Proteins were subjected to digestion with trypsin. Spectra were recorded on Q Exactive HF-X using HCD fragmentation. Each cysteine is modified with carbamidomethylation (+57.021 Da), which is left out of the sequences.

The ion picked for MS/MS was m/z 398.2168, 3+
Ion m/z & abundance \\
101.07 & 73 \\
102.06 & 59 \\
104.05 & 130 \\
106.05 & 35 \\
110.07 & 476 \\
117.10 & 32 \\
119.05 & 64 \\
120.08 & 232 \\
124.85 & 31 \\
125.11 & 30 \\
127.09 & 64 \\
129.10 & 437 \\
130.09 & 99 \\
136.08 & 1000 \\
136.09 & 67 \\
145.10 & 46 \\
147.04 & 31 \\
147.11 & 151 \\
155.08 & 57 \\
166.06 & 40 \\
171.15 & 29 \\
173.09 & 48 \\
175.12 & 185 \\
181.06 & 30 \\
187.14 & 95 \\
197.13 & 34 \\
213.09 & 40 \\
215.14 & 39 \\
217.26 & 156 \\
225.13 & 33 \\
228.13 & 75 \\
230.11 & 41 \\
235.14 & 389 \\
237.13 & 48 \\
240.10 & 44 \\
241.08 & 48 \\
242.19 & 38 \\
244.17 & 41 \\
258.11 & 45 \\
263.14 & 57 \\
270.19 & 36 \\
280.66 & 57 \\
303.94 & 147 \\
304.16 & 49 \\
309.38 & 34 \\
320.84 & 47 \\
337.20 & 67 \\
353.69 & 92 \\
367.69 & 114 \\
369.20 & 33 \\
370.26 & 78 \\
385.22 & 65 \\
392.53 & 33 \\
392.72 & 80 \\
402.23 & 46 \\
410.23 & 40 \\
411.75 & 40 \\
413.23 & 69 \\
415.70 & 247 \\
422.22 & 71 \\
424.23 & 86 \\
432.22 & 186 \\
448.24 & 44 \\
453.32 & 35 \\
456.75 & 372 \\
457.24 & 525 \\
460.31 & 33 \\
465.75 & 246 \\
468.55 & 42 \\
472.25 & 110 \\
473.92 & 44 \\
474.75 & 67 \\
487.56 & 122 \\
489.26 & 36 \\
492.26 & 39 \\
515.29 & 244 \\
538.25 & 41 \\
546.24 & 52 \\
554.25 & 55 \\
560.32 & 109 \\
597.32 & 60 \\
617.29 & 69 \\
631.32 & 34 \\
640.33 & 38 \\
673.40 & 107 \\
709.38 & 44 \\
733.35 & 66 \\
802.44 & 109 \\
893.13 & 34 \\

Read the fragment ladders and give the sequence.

The 3+ precursor at m/z 398.2168 corresponds to a neutral mass of 1191.629 Da.

y series | from C-terminus | start H2O + H+ (19.018):
y1 175.12: +156.10 = R
y2 304.16: +129.04 = E
y3 432.22: +128.06 = Q
y4 560.32: +128.10 = K
y5 673.40: +113.08 = L/I
y6 802.44: +129.04 = E
Remainder from the last y ion to MH+: 390.20 = a gap that this step does not resolve

These steps get as far as [390.20 Da]ELKQER, leaving the gaps open. I and L are not distinguished.

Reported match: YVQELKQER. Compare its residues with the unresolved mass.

YVQ accounts for the 390.20 gap (calc. 390.190).
Calculated mass 1191.625 Da; observed 1191.629 Da.

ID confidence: 99%
Matched peaks:
136.08  immonium Y
457.24  y7-NH3++
235.14  a2
456.75  y7-H2O++
465.75  y7++
515.29  y8++
432.22  y3
175.12  y1
802.44  y6
560.32  y4
673.40  y5
392.72  y6-H2O++
228.13  internal-VQ
101.07  immonium Q
337.20  y5++
102.06  immonium E
263.14  b2
280.66  y4++
304.16  y2
258.11  internal-QE
240.10  internal-QE-H2O
230.11  internal-QE-CO
242.19  internal-LK